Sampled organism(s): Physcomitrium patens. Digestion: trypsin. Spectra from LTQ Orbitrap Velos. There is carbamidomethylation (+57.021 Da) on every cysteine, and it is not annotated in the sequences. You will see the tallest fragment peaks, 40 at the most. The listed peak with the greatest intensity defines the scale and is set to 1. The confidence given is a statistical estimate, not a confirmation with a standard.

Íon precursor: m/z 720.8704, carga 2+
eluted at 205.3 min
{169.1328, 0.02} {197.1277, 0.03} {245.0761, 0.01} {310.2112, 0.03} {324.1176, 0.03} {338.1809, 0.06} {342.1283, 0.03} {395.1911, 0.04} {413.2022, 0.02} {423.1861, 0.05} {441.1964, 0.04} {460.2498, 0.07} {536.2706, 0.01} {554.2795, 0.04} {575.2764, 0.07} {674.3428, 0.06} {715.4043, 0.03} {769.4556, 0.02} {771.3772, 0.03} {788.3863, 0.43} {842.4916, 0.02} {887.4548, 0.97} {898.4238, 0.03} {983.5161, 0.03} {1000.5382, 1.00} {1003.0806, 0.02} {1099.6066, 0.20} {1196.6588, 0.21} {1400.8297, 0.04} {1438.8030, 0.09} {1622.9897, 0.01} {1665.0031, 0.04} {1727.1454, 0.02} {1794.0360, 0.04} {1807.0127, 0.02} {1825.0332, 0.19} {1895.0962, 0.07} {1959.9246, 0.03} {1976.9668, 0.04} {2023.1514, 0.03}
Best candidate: EDPVIVNVDLGDR (99%)
Precursor error: +0.4 ppm
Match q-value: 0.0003
Taxon: Physcomitrium patens
Annotated peaks:
- internal PV-CO, 169.13
- internal PV, 197.13
- b2+, 245.08
- internal PVI, 310.21
- b3-H2O+, 324.12
- b3+, 342.13
- a4+, 413.20
- b4-H2O+, 423.19
- b4+, 441.20
- y4+, 460.25
- b5-H2O+, 536.27
- b5+, 554.28
- y5+, 575.28
- y6+, 674.34
- y7+, 788.39
- y8+, 887.45
- y9-NH3+, 983.52
- y9+, 1000.54
- y10+, 1099.61
- y11+, 1196.66